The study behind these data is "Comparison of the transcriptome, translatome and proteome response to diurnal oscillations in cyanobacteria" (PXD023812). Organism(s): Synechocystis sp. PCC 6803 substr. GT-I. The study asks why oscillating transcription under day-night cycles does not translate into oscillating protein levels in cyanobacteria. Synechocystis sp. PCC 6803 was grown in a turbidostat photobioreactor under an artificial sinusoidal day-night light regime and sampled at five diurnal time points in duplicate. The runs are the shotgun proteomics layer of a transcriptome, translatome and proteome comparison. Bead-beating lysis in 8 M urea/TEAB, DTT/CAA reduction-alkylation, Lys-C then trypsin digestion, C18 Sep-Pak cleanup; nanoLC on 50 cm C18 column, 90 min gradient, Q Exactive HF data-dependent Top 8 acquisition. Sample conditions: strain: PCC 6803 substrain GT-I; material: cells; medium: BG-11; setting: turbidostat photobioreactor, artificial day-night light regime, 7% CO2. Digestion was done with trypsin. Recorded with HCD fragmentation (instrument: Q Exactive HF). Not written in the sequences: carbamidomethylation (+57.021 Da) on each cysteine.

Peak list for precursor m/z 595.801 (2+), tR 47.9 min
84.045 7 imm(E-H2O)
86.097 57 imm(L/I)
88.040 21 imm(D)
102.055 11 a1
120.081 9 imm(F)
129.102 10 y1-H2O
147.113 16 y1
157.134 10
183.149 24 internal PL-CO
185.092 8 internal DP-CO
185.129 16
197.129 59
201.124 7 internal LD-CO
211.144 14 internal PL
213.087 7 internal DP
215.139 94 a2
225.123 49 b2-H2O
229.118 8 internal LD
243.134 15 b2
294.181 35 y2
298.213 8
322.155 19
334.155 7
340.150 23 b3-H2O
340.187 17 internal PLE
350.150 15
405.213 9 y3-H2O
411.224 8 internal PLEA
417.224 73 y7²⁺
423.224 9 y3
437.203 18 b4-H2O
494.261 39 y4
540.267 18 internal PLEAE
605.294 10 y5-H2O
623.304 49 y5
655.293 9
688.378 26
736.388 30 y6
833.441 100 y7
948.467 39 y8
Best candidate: ELDPLEAEFK
Est. probability: 0.99
Competing matches: n/a
Modified residues: none
Calculated mass: 1189.5867 Da
Explained intensity: 83%
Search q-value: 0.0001
Protein match: Sll0162 protein (sll0162, Q55564)
Measured neutral mass: 1189.587 Da
Order taken from the database: E1-L2